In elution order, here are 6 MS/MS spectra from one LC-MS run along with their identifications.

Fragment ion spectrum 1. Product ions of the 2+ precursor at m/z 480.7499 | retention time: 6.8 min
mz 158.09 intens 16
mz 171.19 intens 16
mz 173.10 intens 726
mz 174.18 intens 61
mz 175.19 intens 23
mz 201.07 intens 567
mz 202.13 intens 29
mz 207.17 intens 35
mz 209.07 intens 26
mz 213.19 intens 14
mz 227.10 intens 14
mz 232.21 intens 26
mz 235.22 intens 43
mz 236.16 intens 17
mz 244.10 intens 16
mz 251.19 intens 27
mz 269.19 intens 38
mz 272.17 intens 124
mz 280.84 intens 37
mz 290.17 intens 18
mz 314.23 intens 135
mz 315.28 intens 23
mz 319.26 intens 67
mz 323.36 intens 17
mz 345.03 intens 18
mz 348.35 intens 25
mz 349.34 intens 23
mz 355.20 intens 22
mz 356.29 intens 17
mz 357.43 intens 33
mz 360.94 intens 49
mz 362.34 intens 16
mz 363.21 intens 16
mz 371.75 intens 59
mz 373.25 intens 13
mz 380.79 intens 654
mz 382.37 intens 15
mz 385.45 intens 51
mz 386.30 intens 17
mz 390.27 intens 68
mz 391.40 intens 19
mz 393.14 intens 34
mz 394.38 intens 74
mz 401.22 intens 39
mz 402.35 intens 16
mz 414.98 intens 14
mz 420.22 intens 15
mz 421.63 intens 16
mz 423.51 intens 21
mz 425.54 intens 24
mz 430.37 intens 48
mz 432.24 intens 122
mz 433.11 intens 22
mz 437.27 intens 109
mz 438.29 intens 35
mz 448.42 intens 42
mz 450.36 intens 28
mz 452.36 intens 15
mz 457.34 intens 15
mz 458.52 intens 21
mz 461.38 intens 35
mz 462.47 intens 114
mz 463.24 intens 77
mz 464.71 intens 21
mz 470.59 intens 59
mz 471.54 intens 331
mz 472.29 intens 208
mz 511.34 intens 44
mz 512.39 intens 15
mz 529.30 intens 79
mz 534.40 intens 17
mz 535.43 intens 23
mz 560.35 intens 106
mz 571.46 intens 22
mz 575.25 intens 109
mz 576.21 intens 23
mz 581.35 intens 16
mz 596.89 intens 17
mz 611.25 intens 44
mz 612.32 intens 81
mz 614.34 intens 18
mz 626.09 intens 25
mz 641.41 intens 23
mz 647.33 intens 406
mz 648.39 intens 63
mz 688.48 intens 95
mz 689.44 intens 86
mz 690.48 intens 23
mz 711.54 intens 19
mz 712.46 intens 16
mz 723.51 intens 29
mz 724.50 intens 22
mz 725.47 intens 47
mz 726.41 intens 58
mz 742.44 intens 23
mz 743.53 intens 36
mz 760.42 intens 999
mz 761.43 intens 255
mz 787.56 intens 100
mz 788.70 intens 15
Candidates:
1. TVLSQC[Carbamidomethyl]PR 99%
Chemical formula: C39H69N13O13S
Calculated mass: 959.4859 Da
Mass error: -0.6 ppm
Residues whose order the peaks leave open: T1-V2
Ions assigned: y1 175.19, y2 272.17, y3 432.24, y4 560.35, y5 647.33, y6 760.42, y6++ 380.79, b2 201.07, b3 314.23, b4 401.22, b5 529.30, y6-H2O 742.44, b5-H2O 511.34, a2 173.10, parent-H2O++ 471.54, y3 13C 433.11, y5 13C 648.39, y6 13C 761.43

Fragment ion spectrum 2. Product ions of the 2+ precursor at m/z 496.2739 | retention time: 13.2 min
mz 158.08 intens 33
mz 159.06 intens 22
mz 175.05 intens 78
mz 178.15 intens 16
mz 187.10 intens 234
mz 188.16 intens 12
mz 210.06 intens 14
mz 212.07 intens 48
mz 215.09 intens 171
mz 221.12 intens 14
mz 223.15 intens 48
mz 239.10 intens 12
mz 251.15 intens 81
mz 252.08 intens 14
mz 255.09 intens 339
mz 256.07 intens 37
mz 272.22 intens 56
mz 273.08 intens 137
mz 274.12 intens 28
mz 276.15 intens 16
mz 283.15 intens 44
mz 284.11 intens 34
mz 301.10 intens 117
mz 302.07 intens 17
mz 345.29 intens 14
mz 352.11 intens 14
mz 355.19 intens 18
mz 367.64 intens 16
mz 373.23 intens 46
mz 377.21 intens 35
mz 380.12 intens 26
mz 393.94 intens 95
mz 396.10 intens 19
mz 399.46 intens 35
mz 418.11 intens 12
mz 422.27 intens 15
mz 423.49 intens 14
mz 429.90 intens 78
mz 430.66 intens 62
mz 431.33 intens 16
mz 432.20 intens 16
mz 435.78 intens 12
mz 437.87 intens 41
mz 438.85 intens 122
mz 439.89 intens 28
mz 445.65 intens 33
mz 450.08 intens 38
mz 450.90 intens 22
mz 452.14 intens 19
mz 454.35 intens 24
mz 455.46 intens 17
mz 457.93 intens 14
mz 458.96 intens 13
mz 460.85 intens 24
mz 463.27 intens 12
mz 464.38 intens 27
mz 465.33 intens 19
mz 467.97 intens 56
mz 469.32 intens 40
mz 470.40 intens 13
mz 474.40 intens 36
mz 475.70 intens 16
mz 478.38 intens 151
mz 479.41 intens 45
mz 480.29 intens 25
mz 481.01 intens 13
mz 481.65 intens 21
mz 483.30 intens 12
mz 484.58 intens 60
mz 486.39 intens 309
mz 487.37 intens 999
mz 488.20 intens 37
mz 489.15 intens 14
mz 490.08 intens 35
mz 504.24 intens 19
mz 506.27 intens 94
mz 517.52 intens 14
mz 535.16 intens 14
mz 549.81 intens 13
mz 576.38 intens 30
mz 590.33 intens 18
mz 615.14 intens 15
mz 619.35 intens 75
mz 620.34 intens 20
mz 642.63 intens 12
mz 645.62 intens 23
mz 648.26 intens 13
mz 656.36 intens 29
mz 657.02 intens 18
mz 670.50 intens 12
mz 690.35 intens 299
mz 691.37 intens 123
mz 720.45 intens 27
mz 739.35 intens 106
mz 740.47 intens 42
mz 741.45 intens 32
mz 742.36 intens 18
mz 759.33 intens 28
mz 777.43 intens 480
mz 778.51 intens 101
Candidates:
1. TLGTLETTR 99%
Chemical formula: C41H74N12O16
Calculated mass: 990.5346 Da
Mass error: -1.3 ppm
Residues whose order the peaks leave open: T1-L2
Ions assigned: y1 175.05, y3 377.21, y4 506.27, y5 619.35, y6 720.45, y7 777.43, b2 215.09, b3 272.22, b4 373.23, b5 486.39, y1-NH3 158.08, y7-H2O 759.33, a2 187.10, parent-H2O++ 487.37, y5 13C 620.34, y7 13C 778.51

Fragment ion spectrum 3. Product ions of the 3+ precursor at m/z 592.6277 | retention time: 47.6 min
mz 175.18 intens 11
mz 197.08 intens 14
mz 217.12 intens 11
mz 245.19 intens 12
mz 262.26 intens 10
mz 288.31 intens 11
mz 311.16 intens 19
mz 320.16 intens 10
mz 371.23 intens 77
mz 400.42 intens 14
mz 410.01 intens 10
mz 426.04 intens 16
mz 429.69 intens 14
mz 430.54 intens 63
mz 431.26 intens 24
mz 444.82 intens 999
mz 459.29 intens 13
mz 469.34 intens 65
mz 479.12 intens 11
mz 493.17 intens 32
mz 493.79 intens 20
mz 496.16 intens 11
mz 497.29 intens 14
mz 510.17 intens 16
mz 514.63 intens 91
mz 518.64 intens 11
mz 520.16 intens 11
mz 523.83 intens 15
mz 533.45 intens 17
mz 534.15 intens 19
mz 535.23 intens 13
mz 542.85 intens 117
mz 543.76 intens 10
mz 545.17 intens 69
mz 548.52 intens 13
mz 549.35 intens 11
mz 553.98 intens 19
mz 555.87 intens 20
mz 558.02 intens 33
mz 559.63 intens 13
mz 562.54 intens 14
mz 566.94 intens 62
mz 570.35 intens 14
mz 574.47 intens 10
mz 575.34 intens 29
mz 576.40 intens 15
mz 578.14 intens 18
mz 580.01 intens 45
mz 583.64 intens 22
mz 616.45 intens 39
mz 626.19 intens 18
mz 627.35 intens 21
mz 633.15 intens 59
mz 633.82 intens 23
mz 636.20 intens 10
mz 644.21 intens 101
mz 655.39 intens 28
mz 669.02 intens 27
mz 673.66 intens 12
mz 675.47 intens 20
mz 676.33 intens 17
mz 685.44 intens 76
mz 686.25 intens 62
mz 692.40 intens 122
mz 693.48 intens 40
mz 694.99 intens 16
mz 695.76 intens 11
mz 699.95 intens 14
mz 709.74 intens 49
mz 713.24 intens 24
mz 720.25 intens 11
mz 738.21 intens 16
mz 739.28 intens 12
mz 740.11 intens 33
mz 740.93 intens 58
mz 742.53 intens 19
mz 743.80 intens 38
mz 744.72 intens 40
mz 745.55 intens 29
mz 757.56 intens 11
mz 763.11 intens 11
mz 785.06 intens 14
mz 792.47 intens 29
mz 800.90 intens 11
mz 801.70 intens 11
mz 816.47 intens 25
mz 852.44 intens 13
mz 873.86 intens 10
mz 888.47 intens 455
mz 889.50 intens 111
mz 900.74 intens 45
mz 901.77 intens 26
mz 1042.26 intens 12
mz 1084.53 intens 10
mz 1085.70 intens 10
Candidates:
1. RGGEDEPFPVFDAALR 99%
Chemical formula: C79H118N22O25
Calculated mass: 1774.8638 Da
Mass error: -1.4 ppm
Residues whose order the peaks leave open: R1-E6, D12-R16
Ions assigned: y5 545.17, y6 692.40, y8 888.47, y10++ 566.94, b6 644.21, b7++ 371.23, b9++ 493.17, b10++ 542.85, b11++ 616.45, y8++ or b8++ 444.82, y6 13C 693.48, y8 13C 889.50

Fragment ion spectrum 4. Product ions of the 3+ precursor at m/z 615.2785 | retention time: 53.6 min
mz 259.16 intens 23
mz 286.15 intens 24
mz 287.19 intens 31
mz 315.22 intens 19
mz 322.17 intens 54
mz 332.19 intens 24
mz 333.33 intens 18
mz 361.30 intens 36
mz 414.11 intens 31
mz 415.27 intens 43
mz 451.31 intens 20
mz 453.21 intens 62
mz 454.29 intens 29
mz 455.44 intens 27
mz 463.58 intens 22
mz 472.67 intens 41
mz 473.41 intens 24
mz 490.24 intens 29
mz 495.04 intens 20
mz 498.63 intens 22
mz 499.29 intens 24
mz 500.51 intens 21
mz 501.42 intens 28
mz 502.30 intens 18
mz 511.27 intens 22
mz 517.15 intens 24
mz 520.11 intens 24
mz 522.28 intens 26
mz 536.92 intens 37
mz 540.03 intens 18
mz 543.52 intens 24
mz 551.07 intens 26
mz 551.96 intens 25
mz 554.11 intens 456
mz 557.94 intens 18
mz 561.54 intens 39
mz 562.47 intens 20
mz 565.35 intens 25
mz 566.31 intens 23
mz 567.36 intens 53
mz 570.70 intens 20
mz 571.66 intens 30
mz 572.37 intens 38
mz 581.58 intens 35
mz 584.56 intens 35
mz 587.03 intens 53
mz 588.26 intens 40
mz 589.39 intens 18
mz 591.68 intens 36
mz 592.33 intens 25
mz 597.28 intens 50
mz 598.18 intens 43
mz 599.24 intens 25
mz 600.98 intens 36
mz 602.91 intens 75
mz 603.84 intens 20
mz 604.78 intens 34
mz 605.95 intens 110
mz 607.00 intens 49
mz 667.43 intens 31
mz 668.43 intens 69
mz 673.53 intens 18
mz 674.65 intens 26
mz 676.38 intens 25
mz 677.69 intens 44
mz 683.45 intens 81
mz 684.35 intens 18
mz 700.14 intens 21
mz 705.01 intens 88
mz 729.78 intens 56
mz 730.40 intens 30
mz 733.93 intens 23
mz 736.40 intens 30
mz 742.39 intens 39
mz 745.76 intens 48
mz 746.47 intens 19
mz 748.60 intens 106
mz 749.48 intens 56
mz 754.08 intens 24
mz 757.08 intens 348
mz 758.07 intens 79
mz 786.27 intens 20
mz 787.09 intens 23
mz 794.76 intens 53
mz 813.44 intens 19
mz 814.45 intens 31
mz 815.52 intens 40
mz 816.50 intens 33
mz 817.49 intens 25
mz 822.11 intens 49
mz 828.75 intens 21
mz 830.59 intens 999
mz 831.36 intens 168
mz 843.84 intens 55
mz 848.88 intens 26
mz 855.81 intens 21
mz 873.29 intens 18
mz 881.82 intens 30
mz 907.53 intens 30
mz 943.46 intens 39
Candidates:
1. ALFFC[Carbamidomethyl]RDEEWEWR 99%
Chemical formula: C85H114N22O23S
Calculated mass: 1842.8148 Da
Mass error: -0.6 ppm
Residues whose order the peaks leave open: A1-L2, C5-E9, W12-R13
Ions assigned: y2 361.30, y3 490.24, y4 676.38, y9++ 683.45, y10++ 757.08, y11++ 830.59, y11+++ 554.11, b3 332.19

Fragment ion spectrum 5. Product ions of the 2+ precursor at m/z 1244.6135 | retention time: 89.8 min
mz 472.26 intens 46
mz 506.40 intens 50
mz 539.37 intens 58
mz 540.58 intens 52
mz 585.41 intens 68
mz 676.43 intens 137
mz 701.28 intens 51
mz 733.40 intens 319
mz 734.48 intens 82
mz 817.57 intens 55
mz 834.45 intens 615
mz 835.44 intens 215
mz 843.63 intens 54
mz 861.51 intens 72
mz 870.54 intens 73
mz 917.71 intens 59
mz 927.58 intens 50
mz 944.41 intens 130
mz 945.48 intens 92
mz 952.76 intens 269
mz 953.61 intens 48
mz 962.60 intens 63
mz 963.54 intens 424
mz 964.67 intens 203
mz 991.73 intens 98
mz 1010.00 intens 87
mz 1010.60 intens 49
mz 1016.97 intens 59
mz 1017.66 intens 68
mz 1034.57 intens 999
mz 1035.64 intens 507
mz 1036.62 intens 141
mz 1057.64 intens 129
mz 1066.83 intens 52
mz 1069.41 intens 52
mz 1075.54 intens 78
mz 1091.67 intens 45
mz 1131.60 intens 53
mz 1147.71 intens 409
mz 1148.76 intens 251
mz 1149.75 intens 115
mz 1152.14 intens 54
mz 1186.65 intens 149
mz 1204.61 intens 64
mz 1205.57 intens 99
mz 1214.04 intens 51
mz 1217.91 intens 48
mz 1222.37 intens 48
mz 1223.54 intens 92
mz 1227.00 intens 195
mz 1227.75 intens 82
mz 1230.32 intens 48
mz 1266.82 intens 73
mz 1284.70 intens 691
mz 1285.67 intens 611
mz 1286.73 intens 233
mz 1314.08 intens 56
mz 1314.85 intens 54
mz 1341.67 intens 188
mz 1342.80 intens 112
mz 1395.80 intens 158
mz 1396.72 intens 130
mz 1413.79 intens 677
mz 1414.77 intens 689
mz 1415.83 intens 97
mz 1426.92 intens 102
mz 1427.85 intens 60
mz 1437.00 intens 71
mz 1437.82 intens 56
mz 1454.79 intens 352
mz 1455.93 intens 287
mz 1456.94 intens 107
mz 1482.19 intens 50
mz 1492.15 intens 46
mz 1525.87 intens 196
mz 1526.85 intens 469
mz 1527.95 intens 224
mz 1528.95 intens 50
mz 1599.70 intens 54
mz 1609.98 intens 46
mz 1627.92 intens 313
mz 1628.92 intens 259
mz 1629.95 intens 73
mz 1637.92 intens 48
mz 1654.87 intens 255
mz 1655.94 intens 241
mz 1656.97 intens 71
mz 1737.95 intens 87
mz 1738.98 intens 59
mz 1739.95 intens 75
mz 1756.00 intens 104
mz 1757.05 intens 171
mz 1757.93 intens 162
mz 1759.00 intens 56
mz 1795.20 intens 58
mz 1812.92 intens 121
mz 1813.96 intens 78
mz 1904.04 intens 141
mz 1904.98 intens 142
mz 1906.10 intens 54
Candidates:
1. WGLLDFETIEHLAETGPFAGER 99%
Chemical formula: C114H166N28O35
Calculated mass: 2487.2070 Da
Mass error: +2.2 ppm
Residues whose order the peaks leave open: W1-L3, P17-R22
Ions assigned: y6 676.43, y7 733.40, y8 834.45, y9 963.54, y10 1034.57, y11 1147.71, y12 1284.70, y13 1413.79, y14 1526.85, y15 1627.92, y16 1757.05, y17 1904.04, y17++ 952.76, y18++ 1010.00, y19++ 1066.83, b5 585.41, b7 861.51, b8 962.60, b9 1075.54, b10 1204.61, b11 1341.67, b12 1454.79, b13 1525.87, b14 1654.87, b15 1756.00, b16 1812.92, y12-H2O 1266.82, y13-H2O 1395.80, y15-H2O 1609.98, y16-NH3 1739.95, b7-H2O 843.63, b9-H2O 1057.64, b10-H2O 1186.65, b15-H2O 1737.95, y7 13C 734.48, y8 13C 835.44, y9 13C 964.67, y10 13C 1035.64, y11 13C 1148.76, y12 13C 1285.67, b11 13C 1342.80, y13 13C 1414.77, b12 13C 1455.93, y14 13C 1527.95, y15 13C 1628.92, b14 13C 1655.94, y16 13C 1757.93, b16 13C 1813.96, y17 13C 1904.98

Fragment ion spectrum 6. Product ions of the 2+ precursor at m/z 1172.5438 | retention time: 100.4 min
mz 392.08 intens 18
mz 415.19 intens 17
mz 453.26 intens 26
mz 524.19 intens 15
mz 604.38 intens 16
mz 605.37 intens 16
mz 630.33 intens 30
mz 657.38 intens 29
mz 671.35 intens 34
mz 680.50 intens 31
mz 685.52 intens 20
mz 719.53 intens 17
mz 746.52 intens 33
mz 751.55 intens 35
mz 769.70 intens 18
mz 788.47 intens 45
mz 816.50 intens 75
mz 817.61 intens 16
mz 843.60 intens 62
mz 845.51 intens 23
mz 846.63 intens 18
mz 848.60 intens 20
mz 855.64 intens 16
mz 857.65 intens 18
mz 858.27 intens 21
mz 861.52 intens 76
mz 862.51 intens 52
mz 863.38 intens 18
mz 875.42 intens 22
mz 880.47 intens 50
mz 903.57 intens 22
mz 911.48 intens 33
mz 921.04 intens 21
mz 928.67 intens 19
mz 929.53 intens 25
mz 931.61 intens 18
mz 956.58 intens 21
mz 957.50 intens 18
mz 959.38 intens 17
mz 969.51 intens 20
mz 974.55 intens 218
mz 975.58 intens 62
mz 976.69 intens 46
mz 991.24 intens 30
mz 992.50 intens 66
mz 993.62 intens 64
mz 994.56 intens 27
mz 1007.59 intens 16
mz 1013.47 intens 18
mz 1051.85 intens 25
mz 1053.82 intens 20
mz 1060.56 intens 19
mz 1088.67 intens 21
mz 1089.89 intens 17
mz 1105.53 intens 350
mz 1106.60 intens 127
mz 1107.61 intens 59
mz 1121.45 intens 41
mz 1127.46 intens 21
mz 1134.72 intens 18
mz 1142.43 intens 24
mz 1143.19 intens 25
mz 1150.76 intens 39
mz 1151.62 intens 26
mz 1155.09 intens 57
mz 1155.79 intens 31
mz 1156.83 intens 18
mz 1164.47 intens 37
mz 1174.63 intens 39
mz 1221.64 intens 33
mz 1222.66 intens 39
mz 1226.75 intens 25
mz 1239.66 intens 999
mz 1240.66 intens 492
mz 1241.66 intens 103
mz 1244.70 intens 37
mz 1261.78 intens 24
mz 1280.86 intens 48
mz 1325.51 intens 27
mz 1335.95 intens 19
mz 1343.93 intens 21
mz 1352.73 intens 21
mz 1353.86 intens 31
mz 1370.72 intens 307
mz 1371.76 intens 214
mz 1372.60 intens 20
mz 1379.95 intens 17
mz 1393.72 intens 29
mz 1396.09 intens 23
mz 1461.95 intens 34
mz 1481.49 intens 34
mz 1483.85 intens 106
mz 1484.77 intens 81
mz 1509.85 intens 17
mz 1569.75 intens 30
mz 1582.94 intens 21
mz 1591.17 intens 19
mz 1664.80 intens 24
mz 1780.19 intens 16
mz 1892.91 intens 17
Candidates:
1. AWLMEMVLMPFDEANLDYR 99%
Chemical formula: C106H158N24O30S3
Calculated mass: 2343.0738 Da
Mass error: -0.3 ppm
Residues whose order the peaks leave open: A1-M6, P10-D12, N15-L16, D17-R19
Ions assigned: y3 453.26, y5 680.50, y6 751.55, y7 880.47, y10 1239.66, y11 1370.72, y12 1483.85, y13 1582.94, b7 861.52, b8 974.55, b9 1105.53, b14 1664.80, y10-H2O 1221.64, y10-NH3 1222.66, y11-H2O 1352.73, b7-H2O 843.60, b8-H2O 956.58, a10 1174.63, b8 13C 975.58, b9 13C 1106.60, y10 13C 1240.66, y11 13C 1371.76, y12 13C 1484.77

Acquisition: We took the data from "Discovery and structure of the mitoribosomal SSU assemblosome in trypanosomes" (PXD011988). The specimen is from Trypanosoma brucei brucei TREU927. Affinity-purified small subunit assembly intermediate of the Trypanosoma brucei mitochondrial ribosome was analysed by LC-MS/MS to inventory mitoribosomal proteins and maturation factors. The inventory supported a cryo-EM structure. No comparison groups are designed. Sample conditions: strain: TREU927; material: affinity-purified mitoribosomal small subunit assembly intermediate. Digested with trypsin. For these measurements the instrument was LTQ Orbitrap Elite. Fragment m/z values are accurate only to about 0.5.